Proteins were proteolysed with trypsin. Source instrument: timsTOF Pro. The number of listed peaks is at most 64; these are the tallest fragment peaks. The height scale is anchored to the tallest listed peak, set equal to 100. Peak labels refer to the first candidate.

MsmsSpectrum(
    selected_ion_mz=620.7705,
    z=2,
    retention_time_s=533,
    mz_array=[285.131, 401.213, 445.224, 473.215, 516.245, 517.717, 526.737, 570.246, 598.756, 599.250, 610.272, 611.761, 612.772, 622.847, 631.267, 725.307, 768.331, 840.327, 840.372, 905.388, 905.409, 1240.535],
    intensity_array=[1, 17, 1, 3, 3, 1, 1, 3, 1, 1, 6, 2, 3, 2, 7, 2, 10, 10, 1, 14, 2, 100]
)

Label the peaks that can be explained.
401.213 (y3 +PER); 516.245 (y4 +D); 631.267 (y5 +D); 768.331 (y6 +H); 905.388 (y7 +H); 526.737 (y8^2 +F); 570.246 (y9^2 +S); 473.215 (b4); 610.272 (b5 +H); 725.307 (b6 +D); 840.327 (b7 +D); 517.717 (y8-18^2); 445.224 (a4); 611.761 (precursor-18^2); 1240.535 (precursor)

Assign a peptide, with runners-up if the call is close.
TSFHHDDPER [secure]

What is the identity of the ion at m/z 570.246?
The ion at m/z 570.246 is y9^2, corresponding to the last 9 residues (SFHHDDPER), charge 2+.

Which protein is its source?
Probable chemoreceptor glutamine deamidase CheD (cheD, B8GZ98), residues 2 to 11.

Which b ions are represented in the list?
b4, b5, b6 and b7.

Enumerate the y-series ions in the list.
y3, y4, y5, y6, y7, y8 and y9.